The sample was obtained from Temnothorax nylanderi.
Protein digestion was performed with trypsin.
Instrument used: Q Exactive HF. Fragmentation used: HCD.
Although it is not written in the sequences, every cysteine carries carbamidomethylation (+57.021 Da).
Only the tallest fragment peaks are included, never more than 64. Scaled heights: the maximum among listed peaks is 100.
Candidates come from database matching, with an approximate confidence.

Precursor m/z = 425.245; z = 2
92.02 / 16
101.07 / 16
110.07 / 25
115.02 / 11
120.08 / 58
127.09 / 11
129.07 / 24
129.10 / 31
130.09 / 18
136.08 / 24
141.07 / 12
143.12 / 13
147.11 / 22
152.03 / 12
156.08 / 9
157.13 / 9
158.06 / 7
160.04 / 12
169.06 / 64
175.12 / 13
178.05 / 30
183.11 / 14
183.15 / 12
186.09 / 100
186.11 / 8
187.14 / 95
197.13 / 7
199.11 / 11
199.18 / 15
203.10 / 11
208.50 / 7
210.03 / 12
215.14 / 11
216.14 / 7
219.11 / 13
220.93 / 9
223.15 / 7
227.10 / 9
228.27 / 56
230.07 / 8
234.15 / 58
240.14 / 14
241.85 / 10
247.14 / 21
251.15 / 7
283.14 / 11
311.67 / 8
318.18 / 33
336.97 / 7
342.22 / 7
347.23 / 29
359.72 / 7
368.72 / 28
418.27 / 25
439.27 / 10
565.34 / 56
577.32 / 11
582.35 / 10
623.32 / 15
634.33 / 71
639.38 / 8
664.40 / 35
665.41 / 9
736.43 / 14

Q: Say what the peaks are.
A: 101.07: imm(Q), 120.08: imm(F), 129.10: y1-H2O, 130.09: y1-NH3, 147.11: y1, 169.06: b2-NH3, 186.09: b2, 216.14: y2-H2O, 234.15: y2, 318.18: internal-VFA, 347.23: y3, 418.27: y4, 565.34: y5

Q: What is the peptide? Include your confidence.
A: GQVFAISK [confident]

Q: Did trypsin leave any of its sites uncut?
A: The peptide contains none.

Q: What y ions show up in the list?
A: y1, y2, y3, y4 and y5.

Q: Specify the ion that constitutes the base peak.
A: m/z 186.09 is labelled b2, which refers to the first 2 residues (GQ), charge 1+.